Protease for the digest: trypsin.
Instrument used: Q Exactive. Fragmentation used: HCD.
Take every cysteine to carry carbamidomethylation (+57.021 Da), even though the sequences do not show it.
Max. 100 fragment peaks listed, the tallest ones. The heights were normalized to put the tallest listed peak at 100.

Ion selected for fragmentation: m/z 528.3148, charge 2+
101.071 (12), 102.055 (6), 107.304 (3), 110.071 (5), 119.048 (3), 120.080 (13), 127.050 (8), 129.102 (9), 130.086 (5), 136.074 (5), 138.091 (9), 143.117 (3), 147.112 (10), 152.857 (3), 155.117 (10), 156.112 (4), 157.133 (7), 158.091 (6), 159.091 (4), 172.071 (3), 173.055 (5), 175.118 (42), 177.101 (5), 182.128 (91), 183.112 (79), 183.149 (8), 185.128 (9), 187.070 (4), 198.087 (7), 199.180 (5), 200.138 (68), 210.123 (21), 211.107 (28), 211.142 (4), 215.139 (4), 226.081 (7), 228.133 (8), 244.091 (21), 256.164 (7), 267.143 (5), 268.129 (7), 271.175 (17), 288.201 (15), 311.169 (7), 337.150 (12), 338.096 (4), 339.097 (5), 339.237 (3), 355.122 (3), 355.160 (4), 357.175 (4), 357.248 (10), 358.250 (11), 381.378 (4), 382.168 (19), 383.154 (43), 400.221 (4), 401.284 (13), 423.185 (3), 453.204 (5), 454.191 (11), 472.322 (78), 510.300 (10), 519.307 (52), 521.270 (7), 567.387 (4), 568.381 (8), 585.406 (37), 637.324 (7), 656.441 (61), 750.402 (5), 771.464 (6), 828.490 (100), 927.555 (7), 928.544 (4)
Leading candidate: QVGDAIAILR
Confidence in the match: confident
Modified residues: none | Elemental formula: C46H82N14O14 | Monoisotopic mass: 1054.6135 Da | Precursor mass error: +1.5 ppm | Matched intensity: 64% | Cleavages seen: 9 of 9 | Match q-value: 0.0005 | Neutral mass: 1054.615 Da | Residues whose order the peaks leave open: none
Assignments:
| m/z | ion |
|---|---|
| 828.490 | y8 |
| 472.322 | y4 |
| 200.138 | a2 |
| 656.441 | y6 |
| 519.307 | precursor-H2O^2 |
| 383.154 | b4-NH3 |
| 175.118 | y1 |
| 585.406 | y5 |
| 211.107 | b2-NH3 |
| 210.123 | b2-H2O |
| 244.091 | internal-GDA |
| 382.168 | b4-H2O |
| 271.175 | y2-NH3 |
| 288.201 | y2 |
| 401.284 | y3 |
| 101.071 | a1 |
| 454.191 | b5-NH3 |
| 185.128 | internal-AI |
| 228.133 | b2 |
| 568.381 | y5-NH3 |
| 256.164 | internal-AIA |
| 268.129 | b3-NH3 |
| 157.133 | internal-AI-CO |
| 927.555 | y9 |
| 637.324 | b7-H2O |
| 158.091 | y1-NH3 |
| 771.464 | y7 |
| 173.055 | internal-GD |
| 267.143 | b3-H2O |
| 453.204 | b5-H2O |
| 357.175 | internal-GDAI |
| 187.070 | internal-DA |